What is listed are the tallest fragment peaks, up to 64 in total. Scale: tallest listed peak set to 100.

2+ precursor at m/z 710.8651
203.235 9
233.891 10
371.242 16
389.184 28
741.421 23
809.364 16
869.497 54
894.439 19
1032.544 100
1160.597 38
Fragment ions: y3 (371.242), b3 (389.184), y7 (741.421), y9 (869.497), y10 (1032.544), y11 (1160.597)
Best hit: M(+15.99)LQYGAAAEVPVR
Probability correct: 90%
PTMs: oxidation on M1
Chemical formula: C62H101N17O19S
Calculated mass: 1419.7180 Da
Mass error: -1.7 ppm
Matched intensity: 83%
Bonds covered: 5 of 12
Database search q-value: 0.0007
Source protein: RE33408p (egl, Q7YU43)
Protein positions: 108-120
Stretches of unproven order: M1-L2, G5-A6, A7-V10, P11-R13

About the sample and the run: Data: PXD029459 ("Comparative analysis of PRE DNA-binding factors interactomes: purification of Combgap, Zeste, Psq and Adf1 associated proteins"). The sample material stems from Drosophila melanogaster. The sample: strain: S2 cells; material: nuclear extract; extract: immunoprecipitation eluate. Proteolytic enzyme: trypsin. The instrument in this experiment was Orbitrap Fusion Lumos.